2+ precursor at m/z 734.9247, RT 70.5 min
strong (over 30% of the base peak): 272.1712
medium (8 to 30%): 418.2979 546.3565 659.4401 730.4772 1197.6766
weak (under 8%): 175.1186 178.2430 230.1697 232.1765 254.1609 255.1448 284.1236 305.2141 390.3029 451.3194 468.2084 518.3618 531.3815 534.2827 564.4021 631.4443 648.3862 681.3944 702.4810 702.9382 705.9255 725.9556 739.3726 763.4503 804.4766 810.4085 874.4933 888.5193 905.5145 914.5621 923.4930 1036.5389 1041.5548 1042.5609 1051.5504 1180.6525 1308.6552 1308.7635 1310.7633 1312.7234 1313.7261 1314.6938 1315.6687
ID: (tmtpro)-LQLAPSPADPR (confident, 99%)
Modified residues: a TMTpro tag on the N-terminus | Elemental formula: C59[13C]7H110N16[15N]2O19 | Theoretical neutral mass: 1467.8370 Da | Bonds covered: 7 of 10 | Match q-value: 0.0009 | Protein's organism: Homo sapiens | Precursor neutral mass: 1467.835 Da | Order not fixed by the main ion series: P5-S6, P7-D9
Fragment ions: 272.17 is y2 | 730.48 is b4 | 1197.68 is b9 | 659.44 is b3 | 418.30 is b1 | 546.36 is b2 | 175.12 is y1 | 914.56 is b6 | 255.14 is y2-NH3 | 390.30 is a1 | 305.21 is cleaved tag | 468.21 is int PSPAD | 631.44 is a3 | 810.41 is y8 | 739.37 is y7 | 284.12 is int PAD | 254.16 is y2-H2O | 1051.55 is y10 | 923.49 is y9 | 518.36 is a2 | 702.48 is a4 | 1180.65 is b9-NH3

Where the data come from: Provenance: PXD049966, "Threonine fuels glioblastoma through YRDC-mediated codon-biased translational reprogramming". Sample: Homo sapiens. Cell pellets lysed in NP-40 buffer with protease and phosphatase inhibitors; 50 µg protein trypsin-digested, TMTpro labelled, fractionated, and analysed on an Orbitrap Fusion Lumos with MS2 acquisition. Recorded for this sample: strain: GSC456; material: glioblastoma stem cells; health: glioblastoma; fraction: 04. Proteolysis: trypsin. For these measurements the instrument was Orbitrap Fusion Lumos and fragmentation was done by HCD.